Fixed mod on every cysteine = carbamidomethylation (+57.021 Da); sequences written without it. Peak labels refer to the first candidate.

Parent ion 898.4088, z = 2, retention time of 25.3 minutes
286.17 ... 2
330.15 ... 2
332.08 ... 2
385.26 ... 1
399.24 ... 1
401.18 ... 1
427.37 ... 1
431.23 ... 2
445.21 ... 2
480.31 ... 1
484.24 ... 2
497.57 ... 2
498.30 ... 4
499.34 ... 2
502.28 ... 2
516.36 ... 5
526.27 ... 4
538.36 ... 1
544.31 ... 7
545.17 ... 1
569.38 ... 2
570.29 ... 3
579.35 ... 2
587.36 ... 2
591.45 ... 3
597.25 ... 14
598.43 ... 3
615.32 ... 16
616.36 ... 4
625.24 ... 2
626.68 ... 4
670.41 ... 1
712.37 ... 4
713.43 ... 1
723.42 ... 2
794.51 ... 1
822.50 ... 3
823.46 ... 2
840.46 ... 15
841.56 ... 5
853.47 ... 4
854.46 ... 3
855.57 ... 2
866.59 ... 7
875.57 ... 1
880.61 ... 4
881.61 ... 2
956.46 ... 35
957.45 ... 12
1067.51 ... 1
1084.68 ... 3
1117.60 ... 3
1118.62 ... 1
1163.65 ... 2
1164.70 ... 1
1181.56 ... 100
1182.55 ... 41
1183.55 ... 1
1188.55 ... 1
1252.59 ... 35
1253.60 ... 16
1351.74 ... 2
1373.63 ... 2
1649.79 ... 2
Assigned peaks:
  625.24 y5
  956.46 y8
  1181.56 y10
  591.45 y10++
  1252.59 y11
  626.68 y11++
  445.21 b4
  544.31 b5
  615.32 b6
  840.46 b8
  1373.63 b13
  1649.79 b15
  526.27 b5-H2O
  597.25 b6-H2O
  822.50 b8-H2O
  516.36 a5
  587.36 a6
  545.17 b5 iso1
  598.43 b6-H2O iso1
  616.36 b6 iso1
  841.56 b8 iso1
  957.45 y8 iso1
  1182.55 y10 iso1
  1253.60 y11 iso1
Interpretation: LTDDVAPQPM[+15.9949]SSDFEK (prob. 0.99)
Modified residues: oxidation on M10
Formula: C76H118N18O30S
Calculated monoisotopic mass: 1794.7982 Da
Error: +2.7 ppm
Bond coverage: 7 of 15
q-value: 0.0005
Source protein: HTH-type transcriptional regulator Rv1816 (Rv1816, P9WMC9)
Protein positions: 157-172
Observed mass: 1794.803 Da

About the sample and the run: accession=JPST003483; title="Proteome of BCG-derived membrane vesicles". The biological material was derived from Mycobacterium tuberculosis variant bovis BCG. Experimental condition: strain: BCG; material: membrane vesicles; extract: SDS-PAGE in-gel tryptic digest. The digesting enzyme was trypsin. Measurements were performed with LTQ Orbitrap Velos Pro as the instrument. Fragment masses are of low resolution, good to about 0.5 m/z.